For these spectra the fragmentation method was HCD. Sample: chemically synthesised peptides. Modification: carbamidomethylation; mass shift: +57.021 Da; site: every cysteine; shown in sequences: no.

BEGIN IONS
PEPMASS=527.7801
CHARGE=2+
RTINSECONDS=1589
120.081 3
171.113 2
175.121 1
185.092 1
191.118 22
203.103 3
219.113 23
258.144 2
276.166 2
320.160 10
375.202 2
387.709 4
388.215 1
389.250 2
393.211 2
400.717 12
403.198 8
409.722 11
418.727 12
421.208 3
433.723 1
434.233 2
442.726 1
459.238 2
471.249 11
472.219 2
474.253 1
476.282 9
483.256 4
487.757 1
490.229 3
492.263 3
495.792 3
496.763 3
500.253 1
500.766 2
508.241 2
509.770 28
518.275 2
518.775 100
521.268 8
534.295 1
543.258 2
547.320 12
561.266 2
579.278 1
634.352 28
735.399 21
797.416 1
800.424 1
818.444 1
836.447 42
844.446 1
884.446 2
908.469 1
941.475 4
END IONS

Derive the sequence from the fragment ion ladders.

Precursor (2+) at m/z 527.7801: neutral mass 1053.546 Da.

With water plus a proton (19.018) as the starting point, the y ladder from the C-terminus reads:
y1 175.121: +156.103 = R
y2 276.166: +101.045 = T
y3 389.250: +113.084 = L/I
y4 476.282: +87.032 = S
y5 547.320: +71.038 = A
y6 634.352: +87.032 = S
y7 735.399: +101.047 = T
y8 836.447: +101.048 = T
From the final y ion to the full peptide (MH+): 218.11 = a gap that could be A + F

With a proton (1.007) as the starting point, the b ladder from the N-terminus reads:
b2 219.113: +218.106 = a gap that could be A + F
b3 320.160: +101.047 = T
b4 421.208: +101.048 = T
b5 508.241: +87.033 = S
b6 579.278: +71.037 = A

Putting the steps together: [218.106 Da]TTSASLTR. This is not a full sequence. Any L could be I.

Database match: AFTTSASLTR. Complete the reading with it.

218.106 Da is AF, whose residues add up to 218.106.
Peptide mass: 1053.545 Da (calculated).

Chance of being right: 99%
Interpreted peaks: {"120.081": "immonium F", "175.121": "y1", "185.092": "internal TT-H2O", "191.118": "a2", "203.103": "internal TT", "219.113": "b2", "276.166": "y2", "320.160": "b3", "389.250": "y3", "393.211": "a4", "403.198": "b4-H2O", "409.722": "y8-H2O^2", "418.727": "y8^2", "421.208": "b4", "476.282": "y4", "483.256": "y9-H2O^2", "490.229": "b5-H2O", "492.263": "y9^2", "508.241": "b5", "518.775": "parent-H2O^2", "547.320": "y5", "561.266": "b6-H2O", "579.278": "b6", "634.352": "y6", "735.399": "y7", "818.444": "y8-H2O", "836.447": "y8"}